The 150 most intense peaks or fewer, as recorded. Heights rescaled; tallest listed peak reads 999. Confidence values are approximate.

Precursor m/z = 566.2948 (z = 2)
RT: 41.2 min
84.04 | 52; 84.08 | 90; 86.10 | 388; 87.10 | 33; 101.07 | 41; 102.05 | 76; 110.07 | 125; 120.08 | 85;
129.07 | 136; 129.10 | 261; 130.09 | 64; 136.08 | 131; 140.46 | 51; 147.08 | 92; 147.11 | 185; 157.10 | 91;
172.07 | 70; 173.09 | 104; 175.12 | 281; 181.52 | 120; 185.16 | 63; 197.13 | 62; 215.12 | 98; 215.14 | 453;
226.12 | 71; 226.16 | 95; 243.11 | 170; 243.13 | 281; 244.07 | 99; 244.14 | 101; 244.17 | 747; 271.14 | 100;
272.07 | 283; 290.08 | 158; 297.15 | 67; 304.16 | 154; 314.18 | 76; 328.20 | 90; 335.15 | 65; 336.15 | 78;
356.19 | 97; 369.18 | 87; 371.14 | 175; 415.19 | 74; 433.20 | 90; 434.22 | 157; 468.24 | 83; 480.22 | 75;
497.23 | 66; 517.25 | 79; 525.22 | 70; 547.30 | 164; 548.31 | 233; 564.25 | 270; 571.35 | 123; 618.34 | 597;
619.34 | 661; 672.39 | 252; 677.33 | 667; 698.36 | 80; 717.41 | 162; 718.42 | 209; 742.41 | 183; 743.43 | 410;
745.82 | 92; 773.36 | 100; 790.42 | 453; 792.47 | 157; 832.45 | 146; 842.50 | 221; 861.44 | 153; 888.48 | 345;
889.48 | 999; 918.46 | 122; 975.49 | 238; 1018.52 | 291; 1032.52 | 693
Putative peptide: VGGGAIIMEER
Estimated probability: 99%
Modified residues: none
Monoisotopic mass: 1130.5754 Da
Precursor error: -0.3 ppm
Intensity explained: 30%
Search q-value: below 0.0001
Protein: Chorein N-terminal domain-containing protein (TGME49_291180, S8F0C5)
Species: Toxoplasma gondii
Neutral mass: 1130.575 Da
Stretches of unproven order: none
Marked peaks: 175.12 y_1; 304.16 y_2; 433.20 y_3; 564.25 y_4; 677.33 y_5; 790.42 y_6; 861.44 y_7; 918.46 y_8; 975.49 y_9; 1032.52 y_10; 157.10 b_2; 271.14 b_4; 415.19 y_3-H2O; 129.10 a_2; 172.07 int GGG; 243.11 int GGGA; 84.04 imm(E-H2O); 86.10 imm(L/I); 102.05 imm(E); 87.10 imm(L/I) 13C
Further peaks fit a co-eluting peptide: LEGNVALVC[Carbamidomethyl]R, 2+, precursor 565.80. Ions: 243.13 b_2; 335.15 y_2; 434.22 y_3; 547.30 y_4; 618.34 y_5; 717.41 y_6; 888.48 y_8

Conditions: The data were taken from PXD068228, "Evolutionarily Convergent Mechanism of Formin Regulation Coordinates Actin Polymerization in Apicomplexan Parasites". The material is from Toxoplasma gondii ME49. Sample details: strain: ME49; extract: in-gel tryptic digest. Proteolysis was carried out with trypsin. Acquisition instrument: Orbitrap Eclipse.